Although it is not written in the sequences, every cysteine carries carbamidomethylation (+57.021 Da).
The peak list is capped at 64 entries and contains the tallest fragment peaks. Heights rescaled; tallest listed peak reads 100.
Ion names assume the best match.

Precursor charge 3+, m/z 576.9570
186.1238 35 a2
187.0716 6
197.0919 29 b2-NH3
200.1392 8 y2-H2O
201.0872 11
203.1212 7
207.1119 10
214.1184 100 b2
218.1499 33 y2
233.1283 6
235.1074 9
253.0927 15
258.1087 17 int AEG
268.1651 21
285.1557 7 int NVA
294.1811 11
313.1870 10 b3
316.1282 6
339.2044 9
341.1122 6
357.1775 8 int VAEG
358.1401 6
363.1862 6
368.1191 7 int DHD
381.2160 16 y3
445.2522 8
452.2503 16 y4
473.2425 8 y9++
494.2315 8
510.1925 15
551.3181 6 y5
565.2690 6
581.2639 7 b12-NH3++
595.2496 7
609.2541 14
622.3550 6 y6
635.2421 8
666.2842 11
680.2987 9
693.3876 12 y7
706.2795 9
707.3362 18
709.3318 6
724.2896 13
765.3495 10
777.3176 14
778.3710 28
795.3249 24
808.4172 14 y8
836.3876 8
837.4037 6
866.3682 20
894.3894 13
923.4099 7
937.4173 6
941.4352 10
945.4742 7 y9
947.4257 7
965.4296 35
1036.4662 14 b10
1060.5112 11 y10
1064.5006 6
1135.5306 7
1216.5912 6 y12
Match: VNVAEGVDHDAAVAYAK (99%)
Modifications: none; Calculated mass: 1727.8479 Da; Share of listed intensity explained: 45%; Bond coverage: 12 of 16; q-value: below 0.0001; Protein's organism: Leishmania mexicana; Measured neutral mass: 1727.849 Da

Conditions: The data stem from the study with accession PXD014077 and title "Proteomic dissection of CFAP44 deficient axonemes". The sample is from Leishmania mexicana MHOM/GT/2001/U1103. Experimental condition: strain: MHOM/GT/2001/U1103 Cas9 T7; material: flagellar skeletons (axonemes) of promastigotes; genotype: parental (Cas9 T7); extract: detergent- and salt-insoluble flagellar skeleton fraction. Peptides were produced with trypsin as the protease. Instrument: Q Exactive (fragmentation by HCD).